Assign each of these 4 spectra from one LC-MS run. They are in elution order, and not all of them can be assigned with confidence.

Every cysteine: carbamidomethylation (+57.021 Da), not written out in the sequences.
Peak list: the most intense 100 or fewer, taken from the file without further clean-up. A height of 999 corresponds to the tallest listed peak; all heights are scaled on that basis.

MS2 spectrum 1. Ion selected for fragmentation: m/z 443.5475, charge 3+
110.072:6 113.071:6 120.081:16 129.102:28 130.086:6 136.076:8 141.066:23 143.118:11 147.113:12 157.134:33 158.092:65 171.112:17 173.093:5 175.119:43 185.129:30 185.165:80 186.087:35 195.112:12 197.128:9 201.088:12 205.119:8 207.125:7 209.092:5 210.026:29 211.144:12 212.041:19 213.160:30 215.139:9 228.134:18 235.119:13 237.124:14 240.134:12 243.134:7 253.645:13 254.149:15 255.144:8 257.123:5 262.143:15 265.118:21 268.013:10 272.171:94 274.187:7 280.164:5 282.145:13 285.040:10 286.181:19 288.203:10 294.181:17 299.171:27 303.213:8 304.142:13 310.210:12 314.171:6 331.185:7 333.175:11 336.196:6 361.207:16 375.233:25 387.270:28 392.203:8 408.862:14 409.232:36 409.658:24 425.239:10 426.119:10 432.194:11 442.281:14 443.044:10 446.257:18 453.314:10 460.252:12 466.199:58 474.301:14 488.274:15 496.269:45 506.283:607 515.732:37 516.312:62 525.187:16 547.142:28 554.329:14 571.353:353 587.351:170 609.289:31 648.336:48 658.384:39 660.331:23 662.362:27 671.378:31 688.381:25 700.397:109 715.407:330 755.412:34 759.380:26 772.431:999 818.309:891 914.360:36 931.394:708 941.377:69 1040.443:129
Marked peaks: none
Peptide candidates: not identified

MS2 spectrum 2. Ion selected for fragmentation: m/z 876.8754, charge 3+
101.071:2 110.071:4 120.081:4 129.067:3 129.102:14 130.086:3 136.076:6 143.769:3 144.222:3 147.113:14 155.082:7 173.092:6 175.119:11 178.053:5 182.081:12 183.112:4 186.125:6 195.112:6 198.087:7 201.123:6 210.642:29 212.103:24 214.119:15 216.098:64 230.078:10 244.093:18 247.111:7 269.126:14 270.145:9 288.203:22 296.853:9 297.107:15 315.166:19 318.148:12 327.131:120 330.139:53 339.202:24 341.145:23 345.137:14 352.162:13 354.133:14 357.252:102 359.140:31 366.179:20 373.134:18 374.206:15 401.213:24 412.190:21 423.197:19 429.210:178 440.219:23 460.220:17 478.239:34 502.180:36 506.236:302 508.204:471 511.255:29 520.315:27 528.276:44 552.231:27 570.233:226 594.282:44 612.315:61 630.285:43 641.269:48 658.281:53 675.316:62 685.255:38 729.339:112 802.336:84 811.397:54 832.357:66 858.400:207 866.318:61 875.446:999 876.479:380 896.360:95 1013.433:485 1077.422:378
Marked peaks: none
Peptide candidates: none found

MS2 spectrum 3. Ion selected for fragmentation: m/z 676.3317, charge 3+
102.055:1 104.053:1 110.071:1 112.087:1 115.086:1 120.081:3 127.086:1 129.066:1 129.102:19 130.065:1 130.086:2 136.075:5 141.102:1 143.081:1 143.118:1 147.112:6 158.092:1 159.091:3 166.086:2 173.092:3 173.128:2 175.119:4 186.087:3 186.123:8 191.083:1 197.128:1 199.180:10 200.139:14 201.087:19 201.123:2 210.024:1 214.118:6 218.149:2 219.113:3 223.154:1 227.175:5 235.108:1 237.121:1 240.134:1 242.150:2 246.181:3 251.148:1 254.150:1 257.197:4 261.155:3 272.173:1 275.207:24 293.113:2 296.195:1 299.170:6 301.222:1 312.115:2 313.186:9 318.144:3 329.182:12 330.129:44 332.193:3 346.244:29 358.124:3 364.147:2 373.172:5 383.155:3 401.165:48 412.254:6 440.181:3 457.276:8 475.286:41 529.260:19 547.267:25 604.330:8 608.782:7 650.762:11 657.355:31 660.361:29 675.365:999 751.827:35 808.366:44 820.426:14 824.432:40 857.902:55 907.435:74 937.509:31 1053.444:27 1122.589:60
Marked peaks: none
Peptide candidates: not identified

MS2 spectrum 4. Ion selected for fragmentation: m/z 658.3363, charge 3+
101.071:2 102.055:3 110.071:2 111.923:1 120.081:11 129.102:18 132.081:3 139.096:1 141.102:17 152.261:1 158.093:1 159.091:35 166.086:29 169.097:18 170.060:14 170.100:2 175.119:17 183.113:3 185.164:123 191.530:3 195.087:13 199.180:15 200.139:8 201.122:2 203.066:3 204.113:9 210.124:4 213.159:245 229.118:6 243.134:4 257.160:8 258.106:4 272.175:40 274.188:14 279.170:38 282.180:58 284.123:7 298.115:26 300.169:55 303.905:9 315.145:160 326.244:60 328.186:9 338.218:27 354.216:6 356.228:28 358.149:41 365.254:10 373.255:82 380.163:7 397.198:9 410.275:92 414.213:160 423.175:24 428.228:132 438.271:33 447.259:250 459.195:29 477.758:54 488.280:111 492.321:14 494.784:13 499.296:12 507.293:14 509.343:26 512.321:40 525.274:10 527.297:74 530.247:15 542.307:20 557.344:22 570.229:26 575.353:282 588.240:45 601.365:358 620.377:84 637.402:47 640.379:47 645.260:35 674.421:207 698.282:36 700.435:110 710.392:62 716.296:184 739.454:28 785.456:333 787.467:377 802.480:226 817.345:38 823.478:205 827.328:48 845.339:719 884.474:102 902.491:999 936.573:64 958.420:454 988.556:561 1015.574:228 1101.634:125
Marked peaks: none
Peptide candidates: no peptide assigned
Several fragments fit a peptide of similar m/z: VLIWQVKPALF (2+), giving y1 166.09, b2 213.16, y2 279.17, b3 326.24, y4 447.26, b4 512.32, y5 575.35, b5 640.38, y6 674.42, b6 739.45, y7 802.48, y8 988.56

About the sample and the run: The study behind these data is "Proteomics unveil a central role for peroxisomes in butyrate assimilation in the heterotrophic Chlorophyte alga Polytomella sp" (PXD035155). The analysed material came from Polytomella sp. SAG 198.80. Recorded for this sample: strain: SAG 198.80; material: cells; medium: HBP medium with butyrate (1 gC/L); time: exponential growth phase. Peptides were generated by digestion with trypsin. The mass spectrometer used for acquisition was Q Exactive HF.